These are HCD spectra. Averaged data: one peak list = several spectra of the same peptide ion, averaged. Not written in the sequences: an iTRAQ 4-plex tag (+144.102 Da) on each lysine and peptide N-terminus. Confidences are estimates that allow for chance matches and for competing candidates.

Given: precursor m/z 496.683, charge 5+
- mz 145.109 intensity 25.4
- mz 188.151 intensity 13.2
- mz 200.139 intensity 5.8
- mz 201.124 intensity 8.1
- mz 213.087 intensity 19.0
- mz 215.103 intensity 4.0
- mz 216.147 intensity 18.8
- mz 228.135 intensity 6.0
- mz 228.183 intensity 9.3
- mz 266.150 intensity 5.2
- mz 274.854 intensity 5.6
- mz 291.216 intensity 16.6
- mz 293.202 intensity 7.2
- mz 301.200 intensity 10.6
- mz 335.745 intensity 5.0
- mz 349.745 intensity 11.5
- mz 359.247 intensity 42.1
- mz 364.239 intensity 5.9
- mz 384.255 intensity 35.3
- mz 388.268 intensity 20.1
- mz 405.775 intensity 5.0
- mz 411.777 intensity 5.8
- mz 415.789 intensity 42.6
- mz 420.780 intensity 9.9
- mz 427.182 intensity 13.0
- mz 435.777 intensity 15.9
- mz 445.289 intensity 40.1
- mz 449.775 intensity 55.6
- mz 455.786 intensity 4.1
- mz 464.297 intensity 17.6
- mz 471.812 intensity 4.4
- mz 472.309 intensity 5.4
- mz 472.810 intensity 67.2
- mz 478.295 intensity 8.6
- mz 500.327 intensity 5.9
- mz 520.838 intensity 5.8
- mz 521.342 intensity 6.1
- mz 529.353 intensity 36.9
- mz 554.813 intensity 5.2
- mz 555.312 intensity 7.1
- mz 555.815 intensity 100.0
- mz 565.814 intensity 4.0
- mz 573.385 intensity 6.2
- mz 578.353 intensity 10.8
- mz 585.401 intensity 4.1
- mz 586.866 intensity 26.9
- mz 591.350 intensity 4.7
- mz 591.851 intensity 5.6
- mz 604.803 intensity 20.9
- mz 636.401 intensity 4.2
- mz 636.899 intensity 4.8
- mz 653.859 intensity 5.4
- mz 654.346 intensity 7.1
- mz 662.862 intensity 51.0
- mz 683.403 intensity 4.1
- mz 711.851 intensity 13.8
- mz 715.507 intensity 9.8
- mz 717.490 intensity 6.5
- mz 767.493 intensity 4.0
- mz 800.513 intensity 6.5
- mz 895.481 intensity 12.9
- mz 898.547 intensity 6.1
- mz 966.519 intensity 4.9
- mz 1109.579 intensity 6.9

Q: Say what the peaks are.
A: 291.216 = y1 +K, 388.268 = y2 +P, 445.289 = y3 +G, 717.490 = y4 +K, 359.247 = y4++, 415.789 = y5++ +I, 472.810 = y6++ +N, 529.353 = y7++ +L, 586.866 = y8++ +D, 636.401 = y9++ +V, 216.147 = b1 +A, 585.401 = b3 +PK, 293.202 = b3++, 349.745 = b4++ +I, 604.803 = b8++, 711.851 = b10++ +VD, 464.297 = y6-NH3++, 520.838 = y7-NH3++, 578.353 = y8-NH3++, 384.255 = b5-H3PO4++, 898.547 = b6-H3PO4, 449.775 = b6-H3PO4++, 555.815 = b8-H3PO4++, 662.862 = b10-H3PO4++, 188.151 = a1, 200.139 = int(LN-CO), 213.087 = int(PD), 215.103 = int(DV), 228.135 = int(LN), 427.182 = int(PDVD), 500.327 = int(NIK), 145.109 = cleaved tag, 521.342 = y7-NH3++ isotope, 636.899 = y9++ isotope

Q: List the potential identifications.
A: APKIS(ph)MPDVDLNIKGPK
Confidence: 0.99
Also possible: none in contention

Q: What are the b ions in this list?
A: b1, b3, b4, b8 and b10.

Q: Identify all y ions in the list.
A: y1, y2, y3, y4, y5, y6, y7, y8 and y9.

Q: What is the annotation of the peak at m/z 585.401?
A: m/z 585.401 is b3: the first 3 residues (APK), charge 1+.